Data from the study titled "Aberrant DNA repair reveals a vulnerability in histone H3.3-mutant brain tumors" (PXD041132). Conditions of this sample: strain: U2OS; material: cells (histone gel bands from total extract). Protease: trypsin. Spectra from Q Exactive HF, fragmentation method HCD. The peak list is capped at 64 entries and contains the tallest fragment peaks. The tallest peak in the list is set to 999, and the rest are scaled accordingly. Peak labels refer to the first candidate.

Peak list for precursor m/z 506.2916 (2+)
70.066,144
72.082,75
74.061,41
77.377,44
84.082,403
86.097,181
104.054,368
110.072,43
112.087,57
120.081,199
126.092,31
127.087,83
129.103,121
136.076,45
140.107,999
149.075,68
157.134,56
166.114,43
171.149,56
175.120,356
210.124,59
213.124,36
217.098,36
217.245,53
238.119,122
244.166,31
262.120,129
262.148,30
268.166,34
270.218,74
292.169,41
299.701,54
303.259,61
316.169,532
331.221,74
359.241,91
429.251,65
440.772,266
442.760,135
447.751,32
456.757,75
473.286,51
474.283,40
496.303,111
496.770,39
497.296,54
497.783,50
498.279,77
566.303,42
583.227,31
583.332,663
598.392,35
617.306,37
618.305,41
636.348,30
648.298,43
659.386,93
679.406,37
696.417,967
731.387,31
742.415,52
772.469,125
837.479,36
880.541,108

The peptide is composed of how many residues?
The peptide has 7 residues.

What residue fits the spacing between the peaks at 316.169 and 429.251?
gap=113.082; residue=leucine or isoleucine (L/I); residue mass=113.084

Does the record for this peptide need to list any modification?
Yep: propionylation on K2 and propionylation on K6.

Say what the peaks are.
* 175.12 = y1 +R
* 359.24 = y2 +K[Propionyl]
* 496.30 = y3 +H
* 583.33 = y4 +S
* 292.17 = y4^2
* 696.42 = y5 +I
* 880.54 = y6 +K[Propionyl]
* 440.77 = y6^2
* 316.17 = b2 +MK[Propionyl]
* 429.25 = b3 +I
* 837.48 = b6 +SHK[Propionyl]
* 566.30 = y4-NH3
* 498.28 = b4-H2O
* 497.30 = precursor-H2O^2
* 497.78 = precursor-NH3^2
* 86.10 = imm(L/I)
* 104.05 = imm(M)
* 110.07 = imm(H)
* 112.09 = imm(R-NH3)

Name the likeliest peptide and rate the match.
MK[Propionyl]ISHK[Propionyl]R - 0.90

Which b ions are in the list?
b2, b3 and b6.

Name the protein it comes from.
DnaJ homolog subfamily B member 1 (DNAJB1, P25685), residues 183 to 189.

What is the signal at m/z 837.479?
At m/z 837.479 the ion is b6, which denotes the first 6 residues (MKISHK), charge 1+.

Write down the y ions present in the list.
y1, y2, y3, y4, y5 and y6.